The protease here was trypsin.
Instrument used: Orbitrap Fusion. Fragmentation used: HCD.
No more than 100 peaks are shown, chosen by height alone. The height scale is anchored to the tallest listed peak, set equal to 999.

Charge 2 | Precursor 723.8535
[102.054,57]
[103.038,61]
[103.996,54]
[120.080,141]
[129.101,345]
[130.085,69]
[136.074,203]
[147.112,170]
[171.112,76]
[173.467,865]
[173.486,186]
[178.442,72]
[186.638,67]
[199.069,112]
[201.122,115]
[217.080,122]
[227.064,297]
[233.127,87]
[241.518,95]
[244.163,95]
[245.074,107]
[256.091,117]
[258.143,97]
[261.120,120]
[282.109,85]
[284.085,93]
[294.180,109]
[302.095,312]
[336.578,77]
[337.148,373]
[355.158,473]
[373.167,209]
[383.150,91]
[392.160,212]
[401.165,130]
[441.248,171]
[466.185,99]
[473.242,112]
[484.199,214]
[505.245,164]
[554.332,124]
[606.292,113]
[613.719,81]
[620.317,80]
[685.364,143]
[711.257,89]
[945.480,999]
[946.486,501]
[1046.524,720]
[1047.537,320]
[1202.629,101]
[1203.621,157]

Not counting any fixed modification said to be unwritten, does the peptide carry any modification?
Modifications to report: none.

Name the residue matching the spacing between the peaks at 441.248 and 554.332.
The two peaks differ by 113.084; this matches leucine or isoleucine (L/I), residue mass 113.084.

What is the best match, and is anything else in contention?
{"EDGVTPYMLFFK": "99%"}

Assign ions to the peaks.
  945.480 y(7)
  1046.524 y(8)
  946.486 y(7)+i
  129.101 y(1)-H2O
  302.095 b(3)
  227.064 b(2)-H2O
  484.199 b(5)-H2O
  392.160 internal PYM
  373.167 a(4)
  136.074 imm Y
  441.248 y(3)
  147.112 y(1)
  505.245 internal PYML
  685.364 y(5)
  120.080 imm F
  401.165 b(4)
  554.332 y(4)
  217.080 a(2)
  261.120 internal PY
  201.122 internal VT
  473.242 y(7)^2
  294.180 y(2)
  245.074 b(2)
  1202.629 y(10)
  258.143 internal GVT
  284.085 b(3)-H2O
  383.150 b(4)-H2O
  233.127 internal PY-CO
  130.085 y(1)-NH3
  102.054 a(1)

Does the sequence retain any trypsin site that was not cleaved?
Missed cleavages: none.

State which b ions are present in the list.
b2, b3 and b4.

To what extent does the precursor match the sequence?
+1.6 ppm, based on a calculated m/z of 723.8523.

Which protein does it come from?
Translationally-controlled tumor protein homolog (tpt1, Q98SJ7), residues 152 to 163; it is shared, with other genes numbering 1.